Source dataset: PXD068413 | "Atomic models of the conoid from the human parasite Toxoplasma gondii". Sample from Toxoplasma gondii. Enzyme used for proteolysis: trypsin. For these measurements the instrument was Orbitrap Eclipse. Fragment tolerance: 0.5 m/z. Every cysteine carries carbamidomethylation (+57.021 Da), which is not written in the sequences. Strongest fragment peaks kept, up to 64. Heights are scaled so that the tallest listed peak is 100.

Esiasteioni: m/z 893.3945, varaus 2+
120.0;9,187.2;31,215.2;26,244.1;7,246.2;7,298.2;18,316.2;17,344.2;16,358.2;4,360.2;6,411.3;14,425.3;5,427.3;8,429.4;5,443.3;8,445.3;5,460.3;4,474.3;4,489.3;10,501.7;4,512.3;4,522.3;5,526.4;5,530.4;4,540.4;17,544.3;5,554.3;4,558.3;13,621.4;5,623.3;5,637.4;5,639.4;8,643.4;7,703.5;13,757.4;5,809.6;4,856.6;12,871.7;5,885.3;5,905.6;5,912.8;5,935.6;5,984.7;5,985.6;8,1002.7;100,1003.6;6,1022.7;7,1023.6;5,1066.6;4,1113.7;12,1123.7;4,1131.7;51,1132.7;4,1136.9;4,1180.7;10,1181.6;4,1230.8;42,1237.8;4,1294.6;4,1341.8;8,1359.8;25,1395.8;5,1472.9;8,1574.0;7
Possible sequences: {"DGAFTNGGGAEWYVDAR": "90%"}
Molecular formula: C78H108N22O27 | Calculated monoisotopic mass: 1784.7754 Da | Precursor mass error: -0.5 ppm | Bonds covered: 10 of 16 | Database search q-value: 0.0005 | Observed mass: 1784.774 Da | Stretches of unproven order: D1-A3, G9-E11, V14-D15, A16-R17
Explained peaks:
246.2: y2
460.3: y4
623.3: y5
809.6: y6
1066.6: y9
1123.7: y10
1180.7: y11
1294.6: y12
1395.8: y13
244.1: b3
344.2: y3-NH3
443.3: y4-NH3
474.3: b5-H2O
703.5: b8-NH3
120.0: imm. F
1181.6: y11 isotope